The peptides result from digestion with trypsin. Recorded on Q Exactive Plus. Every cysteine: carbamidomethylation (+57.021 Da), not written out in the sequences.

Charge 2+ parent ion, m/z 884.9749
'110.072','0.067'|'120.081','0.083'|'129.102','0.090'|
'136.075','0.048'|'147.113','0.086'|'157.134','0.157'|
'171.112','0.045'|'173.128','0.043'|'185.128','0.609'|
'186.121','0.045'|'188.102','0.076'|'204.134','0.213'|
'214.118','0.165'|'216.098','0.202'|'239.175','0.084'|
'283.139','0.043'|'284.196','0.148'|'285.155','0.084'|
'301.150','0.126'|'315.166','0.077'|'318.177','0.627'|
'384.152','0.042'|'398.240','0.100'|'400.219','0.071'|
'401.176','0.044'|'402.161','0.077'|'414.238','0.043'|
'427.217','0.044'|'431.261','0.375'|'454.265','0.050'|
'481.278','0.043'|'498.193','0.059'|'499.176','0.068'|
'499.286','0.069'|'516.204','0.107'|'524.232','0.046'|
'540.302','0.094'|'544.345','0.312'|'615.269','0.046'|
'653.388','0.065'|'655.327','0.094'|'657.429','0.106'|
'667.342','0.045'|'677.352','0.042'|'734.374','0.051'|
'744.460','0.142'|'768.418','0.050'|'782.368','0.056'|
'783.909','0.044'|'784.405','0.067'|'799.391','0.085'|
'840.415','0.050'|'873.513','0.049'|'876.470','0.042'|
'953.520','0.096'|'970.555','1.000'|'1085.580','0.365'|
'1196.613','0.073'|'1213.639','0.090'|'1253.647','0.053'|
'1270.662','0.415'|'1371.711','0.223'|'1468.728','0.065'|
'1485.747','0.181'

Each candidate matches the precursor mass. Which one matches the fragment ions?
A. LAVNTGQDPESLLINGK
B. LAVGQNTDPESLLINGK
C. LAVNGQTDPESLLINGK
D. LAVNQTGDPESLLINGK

A
Looking at matched b and y ions, we get 18 for A, 14 for B, 16 for C and 16 for D.

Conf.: near certain, 99%
Fragment matches: y(1)-H2O = 129.102, y(1) = 147.113, a(2) = 157.134, internal-AV = 171.112, b(2) = 185.128, internal-NT-CO = 188.102, y(2) = 204.134, internal-VN = 214.118, internal-NT = 216.098, b(3) = 284.196, internal-AVN = 285.155, y(3)-NH3 = 301.150, internal-VNT = 315.166, y(3) = 318.177, b(4) = 398.240, internal-NTGQ = 401.176, internal-TGQD = 402.161, y(4)-NH3 = 414.238, internal-PESL = 427.217, y(4) = 431.261, b(5)-H2O = 481.278, b(5) = 499.286, internal-PESLL = 540.302, y(5) = 544.345, internal-PESLLI = 653.388, y(6) = 657.429, b(7)-NH3 = 667.342, y(13)-H2O^2 = 677.352, y(14)-H2O^2 = 734.374, y(7) = 744.460, b(8)-NH3 = 782.368, y(15)-H2O^2 = 783.909, y(15)-NH3^2 = 784.405, b(8) = 799.391, y(9) = 970.555, y(10) = 1085.580, y(11)-NH3 = 1196.613, y(11) = 1213.639, y(12)-NH3 = 1253.647, y(12) = 1270.662, y(13) = 1371.711, y(14)-NH3 = 1468.728, y(14) = 1485.747